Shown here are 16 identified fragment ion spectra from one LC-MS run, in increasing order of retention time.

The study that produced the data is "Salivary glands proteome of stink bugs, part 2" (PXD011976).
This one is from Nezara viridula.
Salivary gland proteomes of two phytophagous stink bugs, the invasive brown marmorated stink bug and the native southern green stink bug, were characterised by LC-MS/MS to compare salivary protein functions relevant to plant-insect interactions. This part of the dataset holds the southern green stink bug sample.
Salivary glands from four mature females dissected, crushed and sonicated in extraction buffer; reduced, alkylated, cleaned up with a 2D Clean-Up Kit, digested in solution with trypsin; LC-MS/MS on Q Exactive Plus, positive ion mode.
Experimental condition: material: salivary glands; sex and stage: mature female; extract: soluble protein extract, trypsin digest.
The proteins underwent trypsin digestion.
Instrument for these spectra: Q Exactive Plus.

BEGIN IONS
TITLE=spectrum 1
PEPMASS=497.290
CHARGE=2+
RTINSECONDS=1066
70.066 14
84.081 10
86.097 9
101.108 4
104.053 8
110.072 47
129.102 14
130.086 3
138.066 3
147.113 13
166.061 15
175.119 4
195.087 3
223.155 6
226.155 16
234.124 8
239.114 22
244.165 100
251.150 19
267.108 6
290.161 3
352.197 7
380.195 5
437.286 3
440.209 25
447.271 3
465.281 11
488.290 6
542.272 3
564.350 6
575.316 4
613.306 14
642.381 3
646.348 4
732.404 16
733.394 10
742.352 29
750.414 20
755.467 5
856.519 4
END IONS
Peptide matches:
  HTLIVADPK [confident, 99%]
Calculated mass: 992.5655 Da
Annotation: 70.066 = immonium P; 84.081 = immonium K-NH3; 86.097 = immonium L/I; 101.108 = immonium K; 110.072 = immonium H; 129.102 = y(1)-H2O; 130.086 = y(1)-NH3; 147.113 = y(1); 226.155 = y(2)-H2O; 239.114 = b(2); 244.165 = y(2); 352.197 = b(3); 437.286 = a(4); 447.271 = b(4)-H2O; 465.281 = b(4); 564.350 = b(5); 642.381 = y(6); 732.404 = b(7)-H2O; 750.414 = b(7); 755.467 = y(7); 856.519 = y(8)
Another precursor seems to contribute: IHEAFYGR (2+, m/z 496.75): 175.119 = y(1); 251.150 = b(2); 380.195 = b(3); 542.272 = y(4); 613.306 = y(5); 742.352 = y(6)

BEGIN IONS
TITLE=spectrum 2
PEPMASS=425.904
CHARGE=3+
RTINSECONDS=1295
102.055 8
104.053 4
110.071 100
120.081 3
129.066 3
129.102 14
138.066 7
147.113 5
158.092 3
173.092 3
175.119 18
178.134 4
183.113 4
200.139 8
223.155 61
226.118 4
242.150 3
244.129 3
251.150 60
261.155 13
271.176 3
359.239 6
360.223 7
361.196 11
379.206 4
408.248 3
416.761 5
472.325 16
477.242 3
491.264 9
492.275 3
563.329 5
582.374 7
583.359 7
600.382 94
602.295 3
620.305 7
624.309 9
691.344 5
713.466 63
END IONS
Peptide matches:
  LKELTAEMVNK [fairly confident, 90%]
Calculated mass: 1274.6904 Da
Annotation: 102.055 = immonium E; 104.053 = immonium M; 129.102 = y(1)-H2O; 147.113 = y(1); 244.129 = y(2)-NH3; 261.155 = y(2); 360.223 = y(3); 491.264 = y(4); 602.295 = y(5)-H2O; 620.305 = y(5); 691.344 = y(6)

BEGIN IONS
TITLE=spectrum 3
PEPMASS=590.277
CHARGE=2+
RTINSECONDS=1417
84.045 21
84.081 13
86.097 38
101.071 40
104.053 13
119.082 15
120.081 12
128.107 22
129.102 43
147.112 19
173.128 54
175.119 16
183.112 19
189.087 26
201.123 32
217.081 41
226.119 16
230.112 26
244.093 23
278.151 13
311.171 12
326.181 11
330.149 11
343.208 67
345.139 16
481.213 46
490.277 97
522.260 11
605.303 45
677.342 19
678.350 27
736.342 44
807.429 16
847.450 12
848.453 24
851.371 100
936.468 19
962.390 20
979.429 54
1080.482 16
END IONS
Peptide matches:
  VTQDMDFPAR [confident, 99%]
Calculated mass: 1178.5390 Da
Annotation: 84.045 = immonium Q-NH3; 101.071 = immonium Q; 104.053 = immonium M; 120.081 = immonium F; 173.128 = a(2); 175.119 = y(1); 183.112 = b(2)-H2O; 201.123 = b(2); 230.112 = int. TQ; 244.093 = int. QD; 311.171 = b(3)-H2O; 326.181 = y(3)-NH3; 343.208 = y(3); 345.139 = int. TQD; 481.213 = y(8)-H2O²⁺; 490.277 = y(4); 605.303 = y(5); 736.342 = y(6); 851.371 = y(7); 979.429 = y(8); 1080.482 = y(9)

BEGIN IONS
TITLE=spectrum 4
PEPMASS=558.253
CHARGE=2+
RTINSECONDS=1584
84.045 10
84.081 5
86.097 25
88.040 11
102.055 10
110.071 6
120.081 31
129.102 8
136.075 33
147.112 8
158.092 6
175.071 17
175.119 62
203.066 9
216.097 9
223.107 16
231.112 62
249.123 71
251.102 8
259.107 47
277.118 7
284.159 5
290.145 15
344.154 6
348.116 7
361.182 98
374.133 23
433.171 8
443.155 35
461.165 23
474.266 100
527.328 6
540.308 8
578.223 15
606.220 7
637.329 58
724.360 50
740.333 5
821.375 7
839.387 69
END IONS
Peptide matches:
  EFDSYIADR [confident, 99%]
Calculated mass: 1114.4931 Da
Annotation: 84.045 = immonium E-H2O; 86.097 = immonium L/I; 88.040 = immonium D; 102.055 = a(1); 120.081 = immonium F; 136.075 = immonium Y; 158.092 = y(1)-NH3; 175.071 = int. DS-CO; 175.119 = y(1); 203.066 = int. DS; 223.107 = int. SY-CO; 249.123 = a(2); 251.102 = int. SY; 259.107 = b(2)-H2O; 277.118 = b(2); 290.145 = y(2); 344.154 = y(3)-NH3; 361.182 = y(3); 374.133 = b(3)-H2O; 461.165 = b(4)-H2O; 474.266 = y(4); 637.329 = y(5); 724.360 = y(6); 821.375 = y(7)-H2O; 839.387 = y(7)

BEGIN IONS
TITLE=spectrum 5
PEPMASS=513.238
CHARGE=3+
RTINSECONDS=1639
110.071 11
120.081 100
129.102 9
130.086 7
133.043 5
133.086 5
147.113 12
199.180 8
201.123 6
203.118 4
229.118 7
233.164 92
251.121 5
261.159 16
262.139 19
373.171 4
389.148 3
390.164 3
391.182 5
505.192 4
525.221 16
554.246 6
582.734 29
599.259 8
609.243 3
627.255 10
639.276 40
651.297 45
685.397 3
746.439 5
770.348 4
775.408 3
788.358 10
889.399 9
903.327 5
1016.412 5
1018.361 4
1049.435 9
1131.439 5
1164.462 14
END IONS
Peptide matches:
  FIIDC(cam)THPYEDK [confident, 99%]
Calculated mass: 1536.6919 Da
Annotation: 110.071 = immonium H; 120.081 = immonium F; 129.102 = y(1)-H2O; 130.086 = y(1)-NH3; 133.043 = immonium C(cam); 147.113 = y(1); 201.123 = int. ID-CO; 229.118 = int. ID; 233.164 = a(2); 261.159 = b(2); 262.139 = y(2); 373.171 = y(3)-H2O; 389.148 = int. IDC(cam); 390.164 = int. PYE; 391.182 = y(3); 505.192 = int. PYED; 525.221 = y(8)²⁺; 554.246 = y(4); 582.734 = y(9)²⁺; 639.276 = y(10)²⁺; 651.297 = y(5); 770.348 = y(6)-H2O; 788.358 = y(6); 889.399 = y(7); 1049.435 = y(8); 1164.462 = y(9)

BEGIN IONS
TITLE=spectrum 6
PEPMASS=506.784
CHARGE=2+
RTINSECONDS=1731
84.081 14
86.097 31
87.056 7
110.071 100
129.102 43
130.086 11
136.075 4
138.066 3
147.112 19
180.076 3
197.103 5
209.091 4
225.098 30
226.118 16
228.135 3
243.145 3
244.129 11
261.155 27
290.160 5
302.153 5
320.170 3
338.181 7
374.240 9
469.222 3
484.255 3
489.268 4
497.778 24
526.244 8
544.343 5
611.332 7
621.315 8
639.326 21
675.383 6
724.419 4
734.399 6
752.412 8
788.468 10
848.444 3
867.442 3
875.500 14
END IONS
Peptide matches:
  HSLMGLLNK [confident, 99%]
Calculated mass: 1011.5535 Da
Annotation: 84.081 = immonium K-NH3; 86.097 = immonium L/I; 87.056 = immonium N; 110.071 = immonium H; 129.102 = y(1)-H2O; 130.086 = y(1)-NH3; 147.112 = y(1); 197.103 = a(2); 225.098 = b(2); 228.135 = int. LN; 243.145 = y(2)-H2O; 244.129 = y(2)-NH3; 261.155 = y(2); 302.153 = int. LMG; 320.170 = b(6)²⁺; 338.181 = b(3); 374.240 = y(3); 469.222 = b(4); 497.778 = prec-H2O²⁺; 526.244 = b(5); 544.343 = y(5); 611.332 = a(6); 621.315 = b(6)-H2O; 639.326 = b(6); 675.383 = y(6); 724.419 = a(7); 734.399 = b(7)-H2O; 752.412 = b(7); 788.468 = y(7); 848.444 = b(8)-H2O; 875.500 = y(8)

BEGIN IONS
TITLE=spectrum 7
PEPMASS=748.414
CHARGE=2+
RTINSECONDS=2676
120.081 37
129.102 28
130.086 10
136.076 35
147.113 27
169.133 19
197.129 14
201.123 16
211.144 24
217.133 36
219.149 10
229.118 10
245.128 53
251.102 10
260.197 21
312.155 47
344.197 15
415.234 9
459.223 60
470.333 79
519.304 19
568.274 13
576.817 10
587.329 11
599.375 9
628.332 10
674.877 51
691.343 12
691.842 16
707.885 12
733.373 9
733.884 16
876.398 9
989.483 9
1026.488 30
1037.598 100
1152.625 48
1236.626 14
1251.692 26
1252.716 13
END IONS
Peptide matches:
  FPVDPNNLEPLIK [confident, 99%]
Calculated mass: 1494.8082 Da
Annotation: 120.081 = immonium F; 129.102 = y(1)-H2O; 130.086 = y(1)-NH3; 147.113 = y(1); 169.133 = int. PV-CO; 197.129 = int. PV; 211.144 = int. PL; 217.133 = a(2); 245.128 = b(2); 260.197 = y(2); 312.155 = int. PVD; 344.197 = b(3); 459.223 = b(4); 470.333 = y(4); 519.304 = y(9)²⁺; 568.274 = int. PNNLE; 576.817 = y(10)²⁺; 599.375 = y(5); 674.877 = y(12)²⁺; 1026.488 = b(9); 1037.598 = y(9); 1152.625 = y(10); 1236.626 = b(11); 1251.692 = y(11)

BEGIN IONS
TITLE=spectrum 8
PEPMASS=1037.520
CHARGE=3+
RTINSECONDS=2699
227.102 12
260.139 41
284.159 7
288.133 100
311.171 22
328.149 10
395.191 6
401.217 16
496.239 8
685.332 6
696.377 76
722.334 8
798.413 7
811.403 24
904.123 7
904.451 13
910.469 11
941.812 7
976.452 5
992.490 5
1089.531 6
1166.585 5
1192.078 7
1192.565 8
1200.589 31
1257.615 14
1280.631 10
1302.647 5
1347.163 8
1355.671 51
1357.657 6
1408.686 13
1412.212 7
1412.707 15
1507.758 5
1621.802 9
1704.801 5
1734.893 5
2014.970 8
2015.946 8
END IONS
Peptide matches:
  TWLPVNPNYYQLNVQNQQVDPSSHLR [confident, 99%]
Calculated mass: 3109.5370 Da
Annotation: 260.139 = a(2); 288.133 = b(2); 311.171 = int. PVN; 401.217 = b(3); 685.332 = int. PVNPNY; 696.377 = y(6); 811.403 = y(7); 910.469 = y(8); 941.812 = y(24)³⁺; 1166.585 = y(10); 1192.078 = y(20)-NH3²⁺; 1200.589 = y(20)²⁺; 1257.615 = y(21)²⁺; 1280.631 = y(11); 1347.163 = y(23)-NH3²⁺; 1355.671 = y(23)²⁺; 1408.686 = y(12); 1412.212 = y(24)²⁺; 1412.707 = y(24)²⁺ isotope; 1507.758 = y(13); 1621.802 = y(14); 1734.893 = y(15)

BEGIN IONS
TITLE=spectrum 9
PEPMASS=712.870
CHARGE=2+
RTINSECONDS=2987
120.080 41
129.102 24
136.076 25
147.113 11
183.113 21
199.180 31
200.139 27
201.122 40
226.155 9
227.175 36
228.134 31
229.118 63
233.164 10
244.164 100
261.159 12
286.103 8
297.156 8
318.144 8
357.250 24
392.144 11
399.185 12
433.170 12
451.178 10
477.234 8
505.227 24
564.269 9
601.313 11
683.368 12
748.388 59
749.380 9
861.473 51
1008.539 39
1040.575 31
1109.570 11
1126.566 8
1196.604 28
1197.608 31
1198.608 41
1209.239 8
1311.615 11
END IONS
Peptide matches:
  IDSTFLFEDIPK [confident, 99%]
Calculated mass: 1423.7235 Da
Annotation: 120.080 = immonium F; 129.102 = y(1)-H2O; 147.113 = y(1); 201.122 = a(2); 226.155 = y(2)-H2O; 229.118 = b(2); 233.164 = int. FL-CO; 244.164 = y(2); 261.159 = int. FL; 357.250 = y(3); 392.144 = int. FED; 399.185 = b(4)-H2O; 451.178 = int. DSTF; 505.227 = int. LFED; 564.269 = b(5); 601.313 = y(5); 748.388 = y(6); 861.473 = y(7); 1008.539 = y(8); 1109.570 = y(9); 1196.604 = y(10); 1197.608 = y(10) isotope; 1198.608 = y(10) 2nd isotope

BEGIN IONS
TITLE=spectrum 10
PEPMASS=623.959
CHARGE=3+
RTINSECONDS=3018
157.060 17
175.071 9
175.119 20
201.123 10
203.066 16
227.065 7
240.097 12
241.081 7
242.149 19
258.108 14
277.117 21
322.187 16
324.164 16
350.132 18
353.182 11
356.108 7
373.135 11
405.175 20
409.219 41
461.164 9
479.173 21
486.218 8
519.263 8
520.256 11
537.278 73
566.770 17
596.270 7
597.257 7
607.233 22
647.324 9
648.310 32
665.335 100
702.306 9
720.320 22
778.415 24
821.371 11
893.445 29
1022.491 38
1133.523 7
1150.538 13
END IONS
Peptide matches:
  SDFEQLQEDIQQSFR [confident, 99%]
Calculated mass: 1868.8541 Da
Annotation: 175.071 = a(2); 175.119 = y(1); 203.066 = b(2); 240.097 = int. EQ-H2O; 242.149 = int. QL; 258.108 = int. EQ; 277.117 = int. FE; 322.187 = y(2); 324.164 = y(5)-H2O²⁺; 350.132 = b(3); 373.135 = int. QED; 405.175 = int. FEQ; 409.219 = y(3); 461.164 = b(4)-H2O; 479.173 = b(4); 486.218 = int. LQED; 519.263 = y(4)-H2O; 520.256 = y(4)-NH3; 537.278 = y(4); 566.770 = y(9)-H2O²⁺; 607.233 = b(5); 647.324 = y(5)-H2O; 648.310 = y(5)-NH3; 665.335 = y(5); 702.306 = b(6)-H2O; 720.320 = b(6); 778.415 = y(6); 893.445 = y(7); 1022.491 = y(8); 1133.523 = y(9)-NH3; 1150.538 = y(9)

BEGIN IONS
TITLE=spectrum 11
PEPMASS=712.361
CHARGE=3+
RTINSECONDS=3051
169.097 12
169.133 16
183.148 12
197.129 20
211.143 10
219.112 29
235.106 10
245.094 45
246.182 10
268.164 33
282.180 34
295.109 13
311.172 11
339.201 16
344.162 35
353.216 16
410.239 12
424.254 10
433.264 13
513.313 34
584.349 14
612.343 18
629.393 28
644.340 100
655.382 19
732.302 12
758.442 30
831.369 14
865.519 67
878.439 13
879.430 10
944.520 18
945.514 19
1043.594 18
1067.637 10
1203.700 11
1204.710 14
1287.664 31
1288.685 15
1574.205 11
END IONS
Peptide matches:
  YMNSGPVVPM(ox)VWEGLNVVK [fairly confident, 90%]
Calculated mass: 2134.0591 Da
Annotation: 246.182 = y(2); 295.109 = b(2); 344.162 = int. VPM(ox); 353.216 = int. GPVV; 612.343 = y(11)-CH4SO²⁺; 629.393 = y(6); 644.340 = y(11)²⁺; 732.302 = b(7)-NH3; 758.442 = y(7); 831.369 = b(8)-NH3; 944.520 = y(8); 1043.594 = y(9); 1287.664 = y(11)
Another precursor seems to contribute: YAYAPAVAAPAVAAPLAAPVAAPLAAPVAAR (4+, m/z 711.41): 235.106 = b(2); 513.313 = y(5); 584.349 = y(6); 865.519 = y(9); 878.439 = b(9)

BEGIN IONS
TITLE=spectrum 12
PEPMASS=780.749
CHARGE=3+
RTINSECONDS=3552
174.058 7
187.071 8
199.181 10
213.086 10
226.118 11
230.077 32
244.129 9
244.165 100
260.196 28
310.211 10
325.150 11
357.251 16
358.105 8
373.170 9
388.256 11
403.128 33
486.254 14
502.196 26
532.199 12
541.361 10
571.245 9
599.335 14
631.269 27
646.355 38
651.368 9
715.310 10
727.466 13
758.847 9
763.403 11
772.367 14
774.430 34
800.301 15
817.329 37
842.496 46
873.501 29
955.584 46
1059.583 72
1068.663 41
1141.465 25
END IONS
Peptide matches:
  SDSNQVDAPSASILIDSVALIPK [fairly confident, 90%]
Calculated mass: 2339.2220 Da
Annotation: 187.071 = int. DA; 244.165 = y(2); 357.251 = y(3); 373.170 = int. DSVA; 532.199 = b(5); 541.361 = y(5); 631.269 = b(6); 727.466 = y(7); 800.301 = b(8)-NH3; 817.329 = b(8); 842.496 = y(8); 955.584 = y(9); 1068.663 = y(10); 1141.465 = b(12)-H2O

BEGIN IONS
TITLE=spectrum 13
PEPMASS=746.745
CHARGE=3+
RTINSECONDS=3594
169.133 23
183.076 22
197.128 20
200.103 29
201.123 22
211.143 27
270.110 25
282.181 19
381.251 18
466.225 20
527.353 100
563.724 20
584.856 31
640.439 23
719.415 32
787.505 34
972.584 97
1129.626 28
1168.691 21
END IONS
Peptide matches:
  LNDTLMLGPDPVGQFIPIAVK [fairly confident, 90%]
Calculated mass: 2237.2130 Da
Annotation: 169.133 = int. PV-CO; 197.128 = int. PV; 211.143 = int. IP; 270.110 = int. GPD; 282.181 = int. PIA; 381.251 = int. PIAV; 466.225 = int. PDPVG; 527.353 = y(5); 584.856 = y(11)²⁺; 640.439 = y(6); 787.505 = y(7); 972.584 = y(9)

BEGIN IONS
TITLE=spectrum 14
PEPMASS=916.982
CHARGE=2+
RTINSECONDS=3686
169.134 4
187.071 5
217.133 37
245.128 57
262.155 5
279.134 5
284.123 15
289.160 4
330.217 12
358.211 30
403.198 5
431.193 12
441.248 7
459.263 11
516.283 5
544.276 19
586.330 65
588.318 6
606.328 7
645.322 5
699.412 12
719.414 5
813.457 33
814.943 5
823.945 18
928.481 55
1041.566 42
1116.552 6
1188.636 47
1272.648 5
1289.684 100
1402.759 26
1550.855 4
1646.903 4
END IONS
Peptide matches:
  GEPFITFIDNLPSLNR [confident, 99%]
Calculated mass: 1831.9468 Da
Annotation: 187.071 = b(2); 217.133 = int. PF-CO; 245.128 = int. PF; 284.123 = b(3); 289.160 = y(2); 358.211 = int. PFI; 403.198 = a(4); 431.193 = b(4); 516.283 = a(5); 544.276 = b(5); 586.330 = y(5); 606.328 = int. PFITF; 645.322 = b(6); 699.412 = y(6); 719.414 = int. PFITFI; 813.457 = y(7); 814.943 = y(14)-H2O²⁺; 823.945 = y(14)²⁺; 928.481 = y(8); 1041.566 = y(9); 1188.636 = y(10); 1272.648 = y(11)-NH3; 1289.684 = y(11); 1402.759 = y(12); 1646.903 = y(14)

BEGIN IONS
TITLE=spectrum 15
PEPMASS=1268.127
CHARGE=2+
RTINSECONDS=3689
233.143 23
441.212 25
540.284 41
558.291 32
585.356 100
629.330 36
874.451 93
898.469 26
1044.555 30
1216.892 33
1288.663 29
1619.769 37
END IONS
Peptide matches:
  (pyro)-QFISVASSIDESPFGISSDPEVLK [fairly confident, 90%]
Calculated mass: 2534.2428 Da
Annotation: 441.212 = b(4)-H2O; 540.284 = b(5)-H2O; 558.291 = b(5); 585.356 = y(5); 629.330 = b(6); 874.451 = y(8); 898.469 = b(9)-H2O; 1044.555 = y(10); 1288.663 = y(12); 1619.769 = y(15)

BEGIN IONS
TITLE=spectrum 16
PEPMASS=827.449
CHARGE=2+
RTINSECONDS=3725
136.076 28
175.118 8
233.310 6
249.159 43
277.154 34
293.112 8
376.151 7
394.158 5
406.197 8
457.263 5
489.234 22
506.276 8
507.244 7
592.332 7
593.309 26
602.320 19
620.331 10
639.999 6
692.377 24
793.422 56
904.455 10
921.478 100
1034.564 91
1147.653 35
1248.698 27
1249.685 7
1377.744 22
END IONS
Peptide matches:
  LYETLIQTVSSMIR [confident, 99%]
Calculated mass: 1652.8807 Da
Annotation: 136.076 = immonium Y; 175.118 = y(1); 249.159 = a(2); 277.154 = b(2); 293.112 = int. YE; 376.151 = int. YET-H2O; 394.158 = int. YET; 406.197 = b(3); 457.263 = int. ETLI; 489.234 = b(4)-H2O; 506.276 = y(4); 507.244 = b(4); 592.332 = a(5); 593.309 = y(5); 602.320 = b(5)-H2O; 620.331 = b(5); 692.377 = y(6); 793.422 = y(7); 904.455 = y(8)-NH3; 921.478 = y(8); 1034.564 = y(9); 1147.653 = y(10); 1248.698 = y(11); 1377.744 = y(12)